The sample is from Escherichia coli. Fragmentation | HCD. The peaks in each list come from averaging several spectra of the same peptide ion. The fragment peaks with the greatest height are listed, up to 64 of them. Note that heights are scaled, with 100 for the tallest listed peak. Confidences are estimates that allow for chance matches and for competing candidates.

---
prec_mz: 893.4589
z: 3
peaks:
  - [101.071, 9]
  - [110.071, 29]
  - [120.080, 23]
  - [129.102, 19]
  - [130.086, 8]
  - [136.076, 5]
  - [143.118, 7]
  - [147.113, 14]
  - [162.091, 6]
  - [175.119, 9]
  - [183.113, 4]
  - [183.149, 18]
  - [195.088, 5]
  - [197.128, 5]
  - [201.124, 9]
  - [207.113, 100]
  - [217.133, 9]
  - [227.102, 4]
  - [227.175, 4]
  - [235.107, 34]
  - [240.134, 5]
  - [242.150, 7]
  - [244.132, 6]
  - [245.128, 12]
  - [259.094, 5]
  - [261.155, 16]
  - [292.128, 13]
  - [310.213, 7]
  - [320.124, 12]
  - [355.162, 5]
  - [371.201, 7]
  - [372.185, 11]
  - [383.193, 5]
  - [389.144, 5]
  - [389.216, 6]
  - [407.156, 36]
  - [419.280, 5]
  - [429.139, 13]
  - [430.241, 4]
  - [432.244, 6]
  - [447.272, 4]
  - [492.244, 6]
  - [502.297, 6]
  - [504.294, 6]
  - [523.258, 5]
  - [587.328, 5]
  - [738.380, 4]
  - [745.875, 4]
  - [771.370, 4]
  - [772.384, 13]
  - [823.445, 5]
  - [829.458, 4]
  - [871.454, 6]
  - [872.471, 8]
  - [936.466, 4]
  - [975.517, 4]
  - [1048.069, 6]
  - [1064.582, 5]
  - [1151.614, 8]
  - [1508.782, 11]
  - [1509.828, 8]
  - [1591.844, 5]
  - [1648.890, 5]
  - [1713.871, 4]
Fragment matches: 207.113: a2+ | 235.107: b2+ | 110.071: imm H | 120.080: imm F | 129.102: y1-H2O+ | 261.155: y2+ | 147.113: y1+ | 292.128: b3+ | 429.139: b4+ | 245.128: internal-PF | 372.185: y3-NH3+ | 101.071: imm Q | 201.124: internal-IS | 217.133: internal-PF-CO | 130.086: y1-NH3+ | 242.150: internal-LQ | 371.201: y3-H2O+ | 310.213: internal-PLV | 502.297: y4+ | 504.294: internal-PLVHG | 389.216: y3+ | 195.088: internal-HG | 523.258: b10++ | 447.272: internal-PLVH | 183.113: internal-IS-H2O
Ranked matches:
1. SFGDIPLVHGM[Oxidation]PFISGIGIEALQNK, carrying a sodium ion in place of a proton (+21.982 Da) at an undetermined site, probability 0.85
Taxon: Escherichia coli